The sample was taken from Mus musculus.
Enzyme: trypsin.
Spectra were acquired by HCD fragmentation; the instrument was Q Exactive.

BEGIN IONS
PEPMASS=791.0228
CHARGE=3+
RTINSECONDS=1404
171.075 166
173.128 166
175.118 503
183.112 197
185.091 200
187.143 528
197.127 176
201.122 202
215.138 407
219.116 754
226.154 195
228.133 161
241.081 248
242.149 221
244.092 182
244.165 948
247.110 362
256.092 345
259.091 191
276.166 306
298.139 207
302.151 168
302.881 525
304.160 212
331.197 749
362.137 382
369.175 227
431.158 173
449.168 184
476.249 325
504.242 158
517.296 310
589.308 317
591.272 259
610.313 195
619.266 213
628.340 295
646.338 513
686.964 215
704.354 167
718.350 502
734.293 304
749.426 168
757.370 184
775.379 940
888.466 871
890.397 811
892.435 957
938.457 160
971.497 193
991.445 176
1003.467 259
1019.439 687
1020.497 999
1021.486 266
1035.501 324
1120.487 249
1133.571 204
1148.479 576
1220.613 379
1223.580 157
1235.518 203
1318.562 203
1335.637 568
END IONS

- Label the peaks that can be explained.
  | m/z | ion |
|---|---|
| 226.15 | y2-H2O |
| 244.17 | y2 |
| 331.20 | y3 |
| 517.30 | y5 |
| 589.31 | b5 |
| 646.34 | y6 |
| 718.35 | b6 |
| 775.38 | b7 |
| 888.47 | y8 |
| 890.40 | b8 |
| 971.50 | y9-CH4SO |
| 991.45 | a9 |
| 1019.44 | b9 |
| 1035.50 | y9 |
| 1120.49 | a10 |
| 1148.48 | b10 |
| 1223.58 | y11 |
| 1235.52 | b11 |
| 1318.56 | b12-H2O |

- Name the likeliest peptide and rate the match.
  DRFGLEGDEESTM(ox)LEESVSPK (99%)
Another precursor seems to contribute: M(ox)VDSLQTSLDAETR/2 at m/z 791.38, with y1 175.12, b2 247.11, y2 276.17, b3 362.14, b4 449.17, y5 591.27, y6 704.35, y8 892.44, y9 1020.50, y10 1133.57, y11 1220.61, y12 1335.64